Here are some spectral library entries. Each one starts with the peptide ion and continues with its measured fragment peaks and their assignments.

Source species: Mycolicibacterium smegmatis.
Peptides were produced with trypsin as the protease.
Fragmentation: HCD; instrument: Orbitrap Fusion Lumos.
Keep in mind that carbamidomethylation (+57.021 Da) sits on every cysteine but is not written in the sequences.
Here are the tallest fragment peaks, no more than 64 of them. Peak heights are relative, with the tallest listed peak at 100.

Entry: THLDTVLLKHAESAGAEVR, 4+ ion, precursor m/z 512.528
175.118	13	y1
178.223	26	?
195.086	9	?
222.087	12	?
239.112	33	b2
251.067	18	?
260.439	9	?
261.158	9	?
274.186	31	y2
320.122	14	?
325.601	12	?
331.484	9	?
352.196	9	b3
366.319	9	?
372.701	9	?
403.229	25	y3
403.991	10	?
454.257	10	?
473.149	29	?
474.262	18	y4
474.319	10	?
531.286	100	y5
568.271	38	b5
602.323	21	y6
634.341	13	y12++
649.331	16	b6-H2O
667.338	16	b6
689.354	37	y7
714.384	12	b13-H2O++
735.308	20	?
780.420	12	b7
889.432	16	y9
902.542	14	?
1144.960	10	?
1196.620	12	?
P(correct): 99%

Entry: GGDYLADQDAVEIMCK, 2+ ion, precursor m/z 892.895
147.112	10	y1
158.526	10	?
163.366	11	?
167.388	12	?
178.210	38	?
230.076	39	b3
249.158	26	YL-CO internal
251.101	14	?
272.440	14	?
277.153	26	YL internal
298.138	24	?
307.142	66	y2
343.160	24	?
348.118	13	?
365.144	94	a4
368.194	19	?
393.138	43	b4
433.209	20	?
438.182	100	y3
460.219	20	?
461.201	20	?
478.227	39	a5
488.216	15	b5-H2O
506.223	35	b5
547.364	13	?
548.180	12	?
551.266	59	y4
577.256	23	b6
680.308	75	y5
692.286	20	b7
747.284	17	?
832.588	14	?
850.412	23	y7
965.439	47	y8
1076.478	21	y9-NH3
1093.488	17	y9
1208.522	53	y10
1279.560	92	y11
P(correct): 99%

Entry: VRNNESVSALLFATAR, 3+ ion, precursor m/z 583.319
147.112	6	?
159.112	11	?
166.060	13	?
173.128	100	?
175.118	7	y1
201.123	28	?
209.139	9	?
217.081	9	ES internal
220.107	16	?
237.134	42	?
267.108	6	?
341.665	4	b6-H2O++
347.202	8	y3
350.218	6	?
350.672	4	b6++
382.136	6	?
389.456	3	?
409.255	9	?
418.240	23	y4
434.717	7	b8-H2O++
437.250	23	?
470.235	9	b9-H2O++
545.199	7	?
565.308	73	y5
606.629	4	?
613.306	5	b5
678.392	43	y6
682.327	6	b6-H2O
685.297	4	?
700.336	13	b6
712.265	9	?
729.283	21	?
766.389	7	?
791.477	15	y7
862.513	8	y8
866.335	6	?
868.424	7	b8-H2O
886.438	5	b8
898.438	6	?
899.428	5	?
907.466	5	?
949.544	10	y9
957.473	28	b9
1070.557	18	b10
1183.651	6	b11
1678.460	4	?
P(correct): 99%

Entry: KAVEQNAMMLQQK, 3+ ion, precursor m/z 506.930
129.102	55	y1-H2O
130.086	12	y1-NH3
136.075	24	?
147.112	18	y1
175.118	15	?
178.224	8	?
251.102	20	?
257.160	10	y2-H2O
258.144	17	y2-NH3
262.139	25	?
275.171	20	y2
299.207	12	b3
310.175	12	?
335.679	18	b6++
371.197	22	b7++
373.188	10	MLQ internal
385.219	22	y3-H2O
386.202	23	y3-NH3
403.229	18	y3
449.692	30	?
483.721	22	?
497.732	25	?
498.727	24	?
516.312	57	y4
556.307	27	b5
607.218	22	?
647.352	100	y5
653.324	15	b6-NH3
670.350	58	b6
735.314	18	?
741.386	44	b7
752.270	12	?
778.392	68	y6
838.366	8	?
849.430	8	y7
855.402	10	b8-NH3
872.425	15	b8
939.842	3	?
986.427	6	?
990.499	4	?
1003.466	6	b9
P(correct): 99%